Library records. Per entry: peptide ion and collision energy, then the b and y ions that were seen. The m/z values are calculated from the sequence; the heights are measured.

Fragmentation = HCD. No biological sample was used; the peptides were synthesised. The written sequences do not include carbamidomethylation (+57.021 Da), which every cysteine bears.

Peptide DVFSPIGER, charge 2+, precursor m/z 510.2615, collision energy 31
-----
(175.119 64) y1
(215.103 98) b2
(286.164 54) y5(2+)
(304.162 5) y2
(329.680 2) y6(2+)
(361.183 24) y3
(362.171 40) b3
(474.267 9) y4
(546.256 3) b5
(571.320 92) y5
(658.352 69) y6
(659.340 100) b6
(716.361 3) b7
(805.420 64) y7
-----

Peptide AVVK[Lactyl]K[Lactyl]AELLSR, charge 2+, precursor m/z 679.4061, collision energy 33
-----
(171.113 40) b2
(175.119 41) y1
(262.151 20) y2
(270.181 10) b3
(371.229 5) b6(2+)
(375.235 18) y3
(444.761 3) y7(2+)
(470.297 6) b4
(488.319 19) y4
(544.819 25) y8(2+)
(594.353 5) y9(2+)
(617.362 24) y5
(670.413 3) b5
(688.399 81) y6
(870.493 3) b7
(888.515 100) y7
(1088.631 71) y8
(1187.699 43) y9
-----

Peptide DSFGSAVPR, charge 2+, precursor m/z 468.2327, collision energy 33
-----
(175.119 24) y1
(203.066 11) b2
(272.172 24) y2
(367.203 1) y7(2+)
(371.240 9) y3
(407.156 2) b4
(442.277 22) y4
(529.309 30) y5
(586.331 100) y6
(733.399 23) y7
-----

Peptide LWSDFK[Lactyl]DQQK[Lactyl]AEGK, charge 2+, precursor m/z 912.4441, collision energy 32
-----
(147.113 94) y1
(204.134 94) y2
(300.171 100) b2
(333.177 75) y3
(387.203 33) b3
(404.214 68) y4
(488.241 2) y8(2+)
(502.230 29) b4
(588.299 4) y9(2+)
(604.330 87) y5
(732.389 6) y6
(839.391 8) b13(2+)
(860.447 13) y7
(975.474 42) y8
(1175.590 32) y9
(1322.659 9) y10
(1437.686 6) y11
(1524.718 23) y12
-----

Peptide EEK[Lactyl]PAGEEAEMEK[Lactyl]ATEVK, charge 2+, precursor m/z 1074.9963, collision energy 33
-----
(147.113 30) y1
(246.181 31) y2
(259.092 40) b2
(459.209 100) b3
(476.271 26) y4
(547.309 45) y5
(747.425 32) y6
(845.896 53) y15(2+)
(876.467 31) y7
(1007.508 60) y8
(1136.550 24) y9
(1207.588 55) y10
(1336.630 45) y11
(1522.694 64) y13
(1690.784 100) y15
-----

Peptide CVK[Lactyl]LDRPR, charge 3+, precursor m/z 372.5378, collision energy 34
-----
(175.119 30) y1
(214.640 50) y3(2+)
(272.154 11) y4(2+)
(272.172 31) y2
(328.696 41) y5(2+)
(428.273 11) y3
(428.754 100) y6(2+)
(478.288 35) y7(2+)
(543.300 5) y4
(656.384 7) y5
(856.500 2) y6
-----

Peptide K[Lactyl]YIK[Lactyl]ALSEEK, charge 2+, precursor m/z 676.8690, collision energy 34
-----
(147.113 45) y1
(276.155 27) y2
(364.187 69) b2
(477.271 36) b3
(492.230 55) y4
(605.314 16) y5
(676.351 82) y6
(748.424 9) b5
(876.467 84) y7
(989.551 100) y8
(1152.615 33) y9
-----

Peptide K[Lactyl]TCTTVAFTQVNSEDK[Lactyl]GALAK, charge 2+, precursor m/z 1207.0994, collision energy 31
-----
(147.113 46) y1
(218.150 21) y2
(302.171 64) b2
(331.234 17) y3
(402.271 8) y4
(459.293 59) y5
(659.409 73) y6
(755.864 53) b13(2+)
(774.436 9) y7
(877.899 6) b15(2+)
(925.978 3) y17(2+)
(990.510 49) y9
(1104.553 100) y10
(1134.047 32) b20(2+)
(1203.622 36) y11
(1331.680 20) y12
(1432.728 59) y13
(1579.796 100) y14
(1650.833 72) y15
(1749.902 15) y16
(1850.949 11) y17
(1951.997 3) y18
-----

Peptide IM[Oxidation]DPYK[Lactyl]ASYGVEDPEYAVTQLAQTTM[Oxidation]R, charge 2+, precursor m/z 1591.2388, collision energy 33
-----
(175.119 46) y1
(261.127 22) b2
(376.154 74) b3
(524.250 31) y4
(636.270 41) b5
(652.308 35) y5
(723.345 43) y6
(836.386 60) b6
(907.423 100) b7
(964.488 35) y8
(1065.536 63) y9
(1164.604 28) y10
(1624.800 92) y14
-----